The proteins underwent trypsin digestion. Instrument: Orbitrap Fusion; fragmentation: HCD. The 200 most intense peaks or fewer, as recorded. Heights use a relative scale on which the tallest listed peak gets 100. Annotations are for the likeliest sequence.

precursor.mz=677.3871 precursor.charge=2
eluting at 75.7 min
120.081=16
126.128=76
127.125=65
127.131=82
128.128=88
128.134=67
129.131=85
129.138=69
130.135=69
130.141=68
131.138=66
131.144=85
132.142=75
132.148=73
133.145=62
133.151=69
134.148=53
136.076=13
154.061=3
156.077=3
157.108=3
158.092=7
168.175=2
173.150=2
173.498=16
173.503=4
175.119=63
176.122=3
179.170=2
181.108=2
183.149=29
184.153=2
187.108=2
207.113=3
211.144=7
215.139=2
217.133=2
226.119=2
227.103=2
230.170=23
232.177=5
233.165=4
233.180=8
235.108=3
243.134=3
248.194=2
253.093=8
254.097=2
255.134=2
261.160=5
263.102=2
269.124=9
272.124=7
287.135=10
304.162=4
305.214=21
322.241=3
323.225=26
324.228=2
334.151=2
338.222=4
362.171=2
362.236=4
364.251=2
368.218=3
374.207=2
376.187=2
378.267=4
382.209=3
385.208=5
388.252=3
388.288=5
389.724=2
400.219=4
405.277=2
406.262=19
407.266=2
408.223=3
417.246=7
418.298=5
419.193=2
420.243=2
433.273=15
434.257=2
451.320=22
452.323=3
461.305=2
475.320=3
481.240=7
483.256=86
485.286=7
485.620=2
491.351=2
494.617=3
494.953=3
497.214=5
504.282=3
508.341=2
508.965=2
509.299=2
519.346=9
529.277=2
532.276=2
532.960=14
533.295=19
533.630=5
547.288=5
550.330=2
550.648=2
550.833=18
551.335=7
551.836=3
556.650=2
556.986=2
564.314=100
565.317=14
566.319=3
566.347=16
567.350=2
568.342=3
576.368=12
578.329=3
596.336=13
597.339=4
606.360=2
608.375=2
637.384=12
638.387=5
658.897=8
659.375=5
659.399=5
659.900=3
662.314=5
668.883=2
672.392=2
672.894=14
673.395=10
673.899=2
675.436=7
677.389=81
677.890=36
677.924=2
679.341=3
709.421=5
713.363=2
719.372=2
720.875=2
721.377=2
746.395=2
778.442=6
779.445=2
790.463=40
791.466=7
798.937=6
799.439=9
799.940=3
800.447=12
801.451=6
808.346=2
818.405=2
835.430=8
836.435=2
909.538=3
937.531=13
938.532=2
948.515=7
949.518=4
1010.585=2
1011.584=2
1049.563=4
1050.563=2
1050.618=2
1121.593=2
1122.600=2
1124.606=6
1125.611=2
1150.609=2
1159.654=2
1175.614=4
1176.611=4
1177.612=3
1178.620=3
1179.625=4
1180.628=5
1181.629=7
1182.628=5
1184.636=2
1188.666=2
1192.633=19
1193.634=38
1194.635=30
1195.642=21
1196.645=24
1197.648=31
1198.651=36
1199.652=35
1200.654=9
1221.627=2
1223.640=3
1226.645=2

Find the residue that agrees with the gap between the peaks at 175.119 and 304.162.
It works out to 129.043, which fits glutamate (E) (residue mass 129.043).

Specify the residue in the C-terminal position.
It is arginine (R).

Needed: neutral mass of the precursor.
It is 1352.760 Da, since (m/z − 1.00728) × 2 gives that value.

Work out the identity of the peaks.
175.119 → y1+
304.162 → y2+
417.246 → y3+
564.314 → y4+
679.341 → y5+
835.430 → y7+
948.515 → y8+
406.262 → b1+
519.346 → b2+
576.368 → b3+
675.436 → b4+
790.463 → b5+
937.531 → b6+
1050.618 → b7+
157.108 → y1-H2O+
158.092 → y1-NH3+
287.135 → y2-NH3+
400.219 → y3-NH3+
547.288 → y4-NH3+
662.314 → y5-NH3+
818.405 → y7-NH3+
378.267 → a1+
491.351 → a2+
909.538 → a6+
677.389 → parent++
272.124 → int GVD
362.171 → int VDF
376.187 → int DFL
385.208 → int IGVD
419.193 → int GVDF
120.081 → immonium F
305.214 → cleaved tag
126.128 → tag reporter
127.125 → tag reporter
127.131 → tag reporter
128.128 → tag reporter
128.134 → tag reporter
129.131 → tag reporter
129.138 → tag reporter
130.135 → tag reporter
130.141 → tag reporter
131.138 → tag reporter
131.144 → tag reporter
132.142 → tag reporter
132.148 → tag reporter
133.145 → tag reporter
133.151 → tag reporter
134.148 → tag reporter
176.122 → y1+ M+1
407.266 → b1+ M+1
565.317 → y4+ M+1
566.319 → y4+ M+2
677.890 → parent++ M+1
791.466 → b5+ M+1
836.435 → y7+ M+1
938.532 → b6+ M+1
949.518 → y8+ M+1

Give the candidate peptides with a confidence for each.
[TMTpro]-TIGVDFLER (very strong)

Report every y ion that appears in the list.
y1, y2, y3, y4, y5, y7 and y8.

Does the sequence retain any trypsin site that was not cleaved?
None present.

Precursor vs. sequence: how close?
Computed m/z 677.3885, giving -2.1 ppm error.